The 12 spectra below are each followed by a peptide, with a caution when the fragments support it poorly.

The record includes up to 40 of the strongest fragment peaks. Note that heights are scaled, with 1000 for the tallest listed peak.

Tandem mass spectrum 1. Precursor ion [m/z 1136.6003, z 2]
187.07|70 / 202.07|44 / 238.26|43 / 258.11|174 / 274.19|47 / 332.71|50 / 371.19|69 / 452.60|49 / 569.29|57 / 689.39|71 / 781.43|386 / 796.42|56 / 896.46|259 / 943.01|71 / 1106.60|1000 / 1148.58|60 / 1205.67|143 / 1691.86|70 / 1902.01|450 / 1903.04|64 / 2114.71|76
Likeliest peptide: GEALPLTQEQVPLN[+0.9840]GHAIEVR (probable, 85%); anything else (unlikely, 15%)
Explained intensity: 85%
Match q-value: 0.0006
Peak identities:
ion	m/z
y10	1106.60
y17	1902.01
y7	781.43
y8	896.46
b3	258.11
y11	1205.67
y17-NH3²⁺	943.01
b2	187.07
y15	1691.86
b4	371.19
b11-H2O	1148.58
y2	274.19

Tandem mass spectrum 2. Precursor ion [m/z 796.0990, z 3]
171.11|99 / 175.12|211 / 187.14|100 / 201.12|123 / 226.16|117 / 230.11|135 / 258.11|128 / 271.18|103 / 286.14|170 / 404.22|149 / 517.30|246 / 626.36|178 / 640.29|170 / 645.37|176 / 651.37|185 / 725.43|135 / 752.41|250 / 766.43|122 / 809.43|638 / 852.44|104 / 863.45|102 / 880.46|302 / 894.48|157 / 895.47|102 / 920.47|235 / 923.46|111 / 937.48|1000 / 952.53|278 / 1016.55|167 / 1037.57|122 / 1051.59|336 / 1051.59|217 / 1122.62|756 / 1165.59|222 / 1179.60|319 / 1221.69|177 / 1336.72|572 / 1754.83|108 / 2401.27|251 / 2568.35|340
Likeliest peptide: DALGLRPQTVAVDLGAGTGK[+43.0058]FTR (probable, 90%)
Explained intensity: 53%
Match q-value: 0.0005
Peak identities:
ion	m/z
y9	937.48
b11	1122.62
y7	809.43
b13	1336.72
b10	1051.59
y8	880.46
y6	752.41
y11	1165.59
y1	175.12
b6	626.36
b12	1221.69
int(QT)	230.11
int(TV)	201.12
int(LG)	171.11

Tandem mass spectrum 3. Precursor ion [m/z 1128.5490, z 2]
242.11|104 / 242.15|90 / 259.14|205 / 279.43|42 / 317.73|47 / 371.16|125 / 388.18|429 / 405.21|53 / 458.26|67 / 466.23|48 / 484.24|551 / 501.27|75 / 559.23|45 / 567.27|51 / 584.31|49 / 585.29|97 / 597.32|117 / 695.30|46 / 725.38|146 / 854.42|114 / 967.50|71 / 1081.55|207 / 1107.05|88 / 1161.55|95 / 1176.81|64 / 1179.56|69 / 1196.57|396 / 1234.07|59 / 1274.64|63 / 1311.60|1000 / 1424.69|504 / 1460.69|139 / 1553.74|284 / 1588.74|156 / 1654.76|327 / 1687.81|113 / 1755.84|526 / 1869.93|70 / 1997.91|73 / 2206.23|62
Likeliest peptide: GIAYYVQGELSESDAQQVAAR as its M+1 isotope (probable, 85%); anything else (unlikely, 15%)
Explained intensity: 10%
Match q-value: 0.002
Organism: Pseudomonas aeruginosa
Peak identities:
ion	m/z
y15	1588.74
y14	1460.69
y16	1687.81
y11	1161.55
b3	242.15
y12	1274.64
b4	405.21

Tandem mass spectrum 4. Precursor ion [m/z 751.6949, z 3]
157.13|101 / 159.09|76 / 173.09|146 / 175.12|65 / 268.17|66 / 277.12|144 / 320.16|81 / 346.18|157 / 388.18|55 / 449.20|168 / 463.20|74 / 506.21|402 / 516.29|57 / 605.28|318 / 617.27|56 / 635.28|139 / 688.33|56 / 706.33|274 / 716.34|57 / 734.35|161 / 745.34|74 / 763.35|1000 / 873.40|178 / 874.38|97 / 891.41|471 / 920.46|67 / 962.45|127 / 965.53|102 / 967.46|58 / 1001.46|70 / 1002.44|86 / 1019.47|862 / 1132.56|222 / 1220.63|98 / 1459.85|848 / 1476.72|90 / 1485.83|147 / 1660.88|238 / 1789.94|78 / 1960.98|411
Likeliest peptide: TAFEWVTDK[+43.0058]LGAQGTVC[+57.0215]GGGR (probable, 90%)
Explained intensity: 70%
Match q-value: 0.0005
Organism: Pseudomonas aeruginosa
Peak identities:
ion	m/z
y8	763.35
y11	1019.47
y9	891.41
y5	506.21
y6	605.28
y7	706.33
y12	1132.56
y9-H2O	873.40
b4	449.20
b6	734.35
y4	346.18
b2	173.09
int(FE)	277.12
b5	635.28
y10	962.45
y9-NH3	874.38
y11-NH3	1002.44
b3	320.16
imm W	159.09
int(FEW)	463.20
y8-H2O	745.34
y11-H2O	1001.46
y1	175.12
y18²⁺	967.46
b6-H2O	716.34
b5-H2O	617.27
int(TDK[+43.0058])	388.18

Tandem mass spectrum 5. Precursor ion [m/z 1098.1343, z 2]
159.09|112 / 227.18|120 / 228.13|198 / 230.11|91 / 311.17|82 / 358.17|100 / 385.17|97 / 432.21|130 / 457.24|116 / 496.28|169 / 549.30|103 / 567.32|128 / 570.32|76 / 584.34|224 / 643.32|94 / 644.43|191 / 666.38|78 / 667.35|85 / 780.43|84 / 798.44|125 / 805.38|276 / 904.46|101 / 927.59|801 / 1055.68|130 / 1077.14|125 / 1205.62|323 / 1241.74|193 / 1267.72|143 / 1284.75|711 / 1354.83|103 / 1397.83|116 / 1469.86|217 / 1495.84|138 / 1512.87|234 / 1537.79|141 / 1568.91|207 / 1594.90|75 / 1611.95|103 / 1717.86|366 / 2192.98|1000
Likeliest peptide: no peptide assigned

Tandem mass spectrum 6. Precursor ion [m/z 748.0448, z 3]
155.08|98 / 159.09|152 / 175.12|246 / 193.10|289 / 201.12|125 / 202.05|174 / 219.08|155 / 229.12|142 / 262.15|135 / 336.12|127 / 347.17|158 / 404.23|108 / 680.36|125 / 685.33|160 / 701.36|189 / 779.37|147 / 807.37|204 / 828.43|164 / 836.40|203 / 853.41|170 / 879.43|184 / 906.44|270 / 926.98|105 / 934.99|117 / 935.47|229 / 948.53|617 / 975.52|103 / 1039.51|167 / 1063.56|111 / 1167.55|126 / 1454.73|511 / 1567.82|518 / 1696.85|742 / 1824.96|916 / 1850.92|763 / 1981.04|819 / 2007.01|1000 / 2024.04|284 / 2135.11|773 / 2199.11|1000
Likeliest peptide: AM[+15.9949]GVK[+43.0058]EIYIDDLREEFVR (unlikely, 30%); anything else (likely, 70%)
Peak identities:
ion	m/z
y16-NH3	2007.01
y14-NH3	1850.92
y13	1696.85
y7	948.53
y12	1567.82
y11	1454.73
y16	2024.04
y1	175.12
b2	219.08
int(ID)	229.12
int(ID-CO)	201.12
y8	1063.56
y3-NH3	404.23
y15-NH3²⁺	975.52
b2-CH4SO	155.08

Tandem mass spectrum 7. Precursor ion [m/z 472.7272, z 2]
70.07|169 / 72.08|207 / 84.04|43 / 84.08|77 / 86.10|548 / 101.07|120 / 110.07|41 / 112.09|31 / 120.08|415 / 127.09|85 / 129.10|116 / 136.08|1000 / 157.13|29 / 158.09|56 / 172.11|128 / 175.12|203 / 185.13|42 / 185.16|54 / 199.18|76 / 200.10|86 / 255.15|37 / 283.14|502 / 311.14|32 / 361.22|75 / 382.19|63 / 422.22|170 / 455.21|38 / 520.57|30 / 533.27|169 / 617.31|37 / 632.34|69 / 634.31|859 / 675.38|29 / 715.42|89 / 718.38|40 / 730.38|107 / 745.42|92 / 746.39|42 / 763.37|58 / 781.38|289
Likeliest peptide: YFTD[+57.0215]SVR (probable, 90%)
Explained intensity: 62%
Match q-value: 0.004
Organism: Pseudomonas aeruginosa
Peak identities:
ion	m/z
imm Y	136.08
y5	634.31
a2	283.14
imm F	120.08
y6	781.38
imm V	72.08
y1	175.12
y4	533.27
y3	361.22
y6-H2O²⁺	382.19
y6-H2O	763.37
y1-NH3	158.09
b2	311.14
imm R-NH3	112.09

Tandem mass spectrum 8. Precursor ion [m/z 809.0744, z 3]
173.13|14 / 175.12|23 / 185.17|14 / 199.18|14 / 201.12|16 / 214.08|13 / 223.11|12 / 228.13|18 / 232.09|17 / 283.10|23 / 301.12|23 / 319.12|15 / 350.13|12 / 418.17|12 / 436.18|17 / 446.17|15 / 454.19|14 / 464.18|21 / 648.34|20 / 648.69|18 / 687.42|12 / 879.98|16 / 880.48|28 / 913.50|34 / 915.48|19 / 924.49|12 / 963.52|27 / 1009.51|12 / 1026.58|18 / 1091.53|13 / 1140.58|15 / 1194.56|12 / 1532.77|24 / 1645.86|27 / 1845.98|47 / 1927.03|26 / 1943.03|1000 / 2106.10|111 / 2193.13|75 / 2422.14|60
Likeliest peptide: unassigned

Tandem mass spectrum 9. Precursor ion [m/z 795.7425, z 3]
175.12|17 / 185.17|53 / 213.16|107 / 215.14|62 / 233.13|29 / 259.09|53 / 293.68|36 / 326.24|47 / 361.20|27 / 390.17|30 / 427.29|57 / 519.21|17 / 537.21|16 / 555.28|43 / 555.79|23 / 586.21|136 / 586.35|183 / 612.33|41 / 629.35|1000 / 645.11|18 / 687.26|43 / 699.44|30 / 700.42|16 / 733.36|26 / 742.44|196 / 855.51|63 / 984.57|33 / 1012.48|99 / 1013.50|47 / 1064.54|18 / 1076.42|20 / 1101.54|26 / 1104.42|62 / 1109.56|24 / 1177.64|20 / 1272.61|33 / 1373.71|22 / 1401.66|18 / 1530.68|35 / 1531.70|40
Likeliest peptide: LVITPNDGSDPYEELIPK[+43.0058]WR (probable, 90%)
Explained intensity: 76%
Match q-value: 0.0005
Organism: Pseudomonas aeruginosa
Peak identities:
ion	m/z
y4	629.35
y5	742.44
int(PNDGSD)	586.21
b2	213.16
b10	1012.48
y6	855.51
int(IT)	215.14
b4	427.29
int(EE)	259.09
a2	185.17
b3	326.24
y4-NH3	612.33
b14	1530.68
y7	984.57
b12	1272.61
int(PYE)	390.17
y2	361.20
b11	1109.56
y10	1373.71
b13	1401.66
int(PYEE)	519.21
y1	175.12

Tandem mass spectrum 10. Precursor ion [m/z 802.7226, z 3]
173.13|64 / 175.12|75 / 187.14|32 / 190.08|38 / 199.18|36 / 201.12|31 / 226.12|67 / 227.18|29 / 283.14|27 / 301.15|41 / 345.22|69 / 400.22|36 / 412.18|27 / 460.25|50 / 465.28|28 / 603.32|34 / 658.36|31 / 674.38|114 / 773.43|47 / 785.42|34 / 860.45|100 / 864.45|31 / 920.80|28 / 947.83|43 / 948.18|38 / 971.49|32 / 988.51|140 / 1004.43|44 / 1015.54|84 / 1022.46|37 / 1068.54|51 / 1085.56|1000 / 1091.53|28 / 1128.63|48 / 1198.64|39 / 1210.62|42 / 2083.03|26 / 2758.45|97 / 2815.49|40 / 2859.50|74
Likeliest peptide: ATQVYDQDTWLPQE[+57.0215]TLDAVR (probable, 90%)
Explained intensity: 65%
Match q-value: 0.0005
Organism: Pseudomonas aeruginosa
Peak identities:
ion	m/z
y9	1085.56
y8	988.51
y6	674.38
y7	860.45
y1	175.12
y3	345.22
int(PQ)	226.12
y9-NH3	1068.54
y4	460.25
b9-H2O	1004.43
b3	301.15
y10	1198.64
b4	400.22
y8-NH3	971.49
int(PQE[+57.0215])	412.18
b3-H2O	283.14

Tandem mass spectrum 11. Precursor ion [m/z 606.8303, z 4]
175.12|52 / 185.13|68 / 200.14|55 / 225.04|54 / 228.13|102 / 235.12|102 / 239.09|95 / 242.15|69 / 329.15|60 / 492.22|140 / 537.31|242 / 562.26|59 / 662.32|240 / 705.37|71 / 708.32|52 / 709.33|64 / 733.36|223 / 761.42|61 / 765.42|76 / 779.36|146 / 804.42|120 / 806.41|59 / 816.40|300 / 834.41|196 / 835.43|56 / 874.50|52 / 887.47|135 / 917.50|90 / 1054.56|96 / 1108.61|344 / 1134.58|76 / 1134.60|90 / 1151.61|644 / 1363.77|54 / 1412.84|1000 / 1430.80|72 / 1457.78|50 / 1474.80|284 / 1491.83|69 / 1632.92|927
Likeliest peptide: RGDYLGATVQVIPHITDEIK[+43.0058]R (likely, 65%); anything else (unlikely, 35%)
Peak identities:
ion	m/z
y9	1151.61
b8-H2O	816.40
y12-NH3	1474.80
b6	662.32
b7	733.36
b8	834.41
b4	492.22
y6	804.42
y8	1054.56
y20²⁺	1134.60
y7	917.50
a7	705.37
y12	1491.83
int(LGA)	242.15
b3	329.15
a8	806.41
y11	1363.77
y1	175.12

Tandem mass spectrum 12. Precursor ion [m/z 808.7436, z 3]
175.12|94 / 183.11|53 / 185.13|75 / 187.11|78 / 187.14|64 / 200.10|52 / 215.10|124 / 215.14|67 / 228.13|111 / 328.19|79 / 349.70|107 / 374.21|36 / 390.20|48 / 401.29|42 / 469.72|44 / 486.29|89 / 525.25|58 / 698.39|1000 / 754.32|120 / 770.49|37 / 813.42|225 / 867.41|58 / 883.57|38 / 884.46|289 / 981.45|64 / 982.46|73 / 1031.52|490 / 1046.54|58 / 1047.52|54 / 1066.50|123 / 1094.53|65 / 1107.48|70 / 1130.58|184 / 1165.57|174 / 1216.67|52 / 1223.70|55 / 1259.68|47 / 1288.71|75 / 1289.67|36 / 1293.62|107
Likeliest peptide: AGVPC[+57.0215]GPINDLAQVFADPQVQAR as its M+1 isotope (confident, 99%)
Explained intensity: 68%
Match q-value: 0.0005
Peak identities:
ion	m/z
y6	698.39
y9	1031.52
y8	884.46
y7	813.42
y10	1130.58
b12	1165.57
b3	228.13
y6²⁺	349.70
b13	1293.62
y1	175.12
int(LA)	185.13
b10+i	982.46
b11	1094.53
b10	981.45
int(PC[+57.0215]GPI)	525.25
int(AQ)	200.10
y3	374.21

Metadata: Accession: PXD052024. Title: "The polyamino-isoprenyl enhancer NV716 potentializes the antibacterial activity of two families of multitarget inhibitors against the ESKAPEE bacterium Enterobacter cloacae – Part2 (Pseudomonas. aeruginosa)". The sample was sourced from Pseudomonas aeruginosa BWHPSA046. The protein sample was treated with trypsin for digestion. Data were collected on Q Exactive Plus. These are deconvoluted peaks, so an ion of higher charge, the precursor included, can appear at its 1+ m/z.